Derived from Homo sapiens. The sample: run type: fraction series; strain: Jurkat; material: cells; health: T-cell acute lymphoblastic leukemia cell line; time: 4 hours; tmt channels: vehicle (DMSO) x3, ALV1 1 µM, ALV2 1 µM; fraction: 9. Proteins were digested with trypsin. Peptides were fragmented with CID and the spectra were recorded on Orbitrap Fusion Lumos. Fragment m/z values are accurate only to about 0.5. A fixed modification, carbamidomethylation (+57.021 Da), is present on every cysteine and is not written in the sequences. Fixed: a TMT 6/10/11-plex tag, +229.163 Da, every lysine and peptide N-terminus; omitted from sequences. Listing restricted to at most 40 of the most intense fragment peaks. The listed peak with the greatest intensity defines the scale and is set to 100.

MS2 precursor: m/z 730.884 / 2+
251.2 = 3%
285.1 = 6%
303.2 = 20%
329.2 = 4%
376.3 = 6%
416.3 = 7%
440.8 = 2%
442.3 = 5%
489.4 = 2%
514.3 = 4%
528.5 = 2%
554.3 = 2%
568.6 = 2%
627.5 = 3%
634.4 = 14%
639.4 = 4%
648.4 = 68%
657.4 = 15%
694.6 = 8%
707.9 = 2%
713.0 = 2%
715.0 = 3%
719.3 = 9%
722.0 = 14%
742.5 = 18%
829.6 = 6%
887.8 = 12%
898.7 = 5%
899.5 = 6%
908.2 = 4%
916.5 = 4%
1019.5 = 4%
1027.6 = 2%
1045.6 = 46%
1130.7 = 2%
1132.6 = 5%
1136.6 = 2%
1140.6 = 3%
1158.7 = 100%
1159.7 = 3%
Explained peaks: y2 +HF = 303.2 | y3 +I = 416.3 | y6 +SSE = 719.3 | y9 +GQD = 1019.5 | y10 +I = 1132.6 | b1 +V = 329.2 | b2 +I = 442.3 | b4 +GQ = 627.5 | b5 +D = 742.5 | b6 +S = 829.6 | b7 +S = 916.5 | b8 +E = 1045.6 | b9 +I = 1158.7 | b10++ +H = 648.4 | y2-H2O = 285.1 | b7-NH3 = 899.5 | b8-H2O = 1027.6 | b9-H2O = 1140.6 | a9 = 1130.7 | precursor-H2O++ = 722.0 | b9 M+1 = 1159.7
Candidate peptides: {"VIGQDSSEIHF": "99%"}
Formula: C62[13C]4H102N15[15N]O21; Calculated mass: 1459.7510 Da; Bond coverage: 9 of 10; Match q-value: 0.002; Observed mass: 1459.753 Da; Termini: one end was not made by the enzyme; Order not fixed by the main ion series: G3-Q4